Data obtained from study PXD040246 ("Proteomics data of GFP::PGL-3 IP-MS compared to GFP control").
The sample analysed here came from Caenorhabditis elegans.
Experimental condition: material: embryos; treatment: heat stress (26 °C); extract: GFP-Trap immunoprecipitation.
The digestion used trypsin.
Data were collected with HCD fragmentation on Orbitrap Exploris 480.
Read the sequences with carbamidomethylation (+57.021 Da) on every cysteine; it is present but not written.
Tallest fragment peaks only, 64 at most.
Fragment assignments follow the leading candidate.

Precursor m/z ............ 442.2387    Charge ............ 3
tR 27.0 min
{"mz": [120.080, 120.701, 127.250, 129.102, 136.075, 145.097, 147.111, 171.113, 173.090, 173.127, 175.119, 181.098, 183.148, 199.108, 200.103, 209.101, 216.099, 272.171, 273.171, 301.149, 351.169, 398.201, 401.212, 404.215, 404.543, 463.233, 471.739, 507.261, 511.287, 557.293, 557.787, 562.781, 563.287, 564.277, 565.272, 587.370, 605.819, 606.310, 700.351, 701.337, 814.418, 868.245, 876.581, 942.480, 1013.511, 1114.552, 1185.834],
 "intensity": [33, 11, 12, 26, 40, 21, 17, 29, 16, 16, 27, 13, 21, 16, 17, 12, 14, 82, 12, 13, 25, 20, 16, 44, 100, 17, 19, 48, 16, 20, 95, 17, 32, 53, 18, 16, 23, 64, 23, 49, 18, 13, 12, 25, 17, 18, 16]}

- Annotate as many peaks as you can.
  y1 +R 175.119 | y2 +P 272.171 | y3 +Q(deam) 401.212 | y4 +Y 564.277 | y5 +H 701.337 | y5++ 351.169 | y6 +I 814.418 | y7 +Q 942.480 | y7++ 471.739 | y8 +A 1013.511 | y8++ 507.261 | y9 +T 1114.552 | y9++ 557.787 | y10++ +P 606.310 | y10+++ 404.543 | b5 511.287 | y7-NH3++ 463.233 | a2 183.148 | internal TA-CO 145.097 | internal PT-CO 171.113 | internal TA 173.090 | internal PT-H2O 181.098 | internal PT 199.108 | internal AQ 200.103 | internal TAQ 301.149 | internal PTAQ 398.201 | Imm-Y 136.075

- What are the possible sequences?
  {"LPTAQIHYQ(deam)PR": "99%"}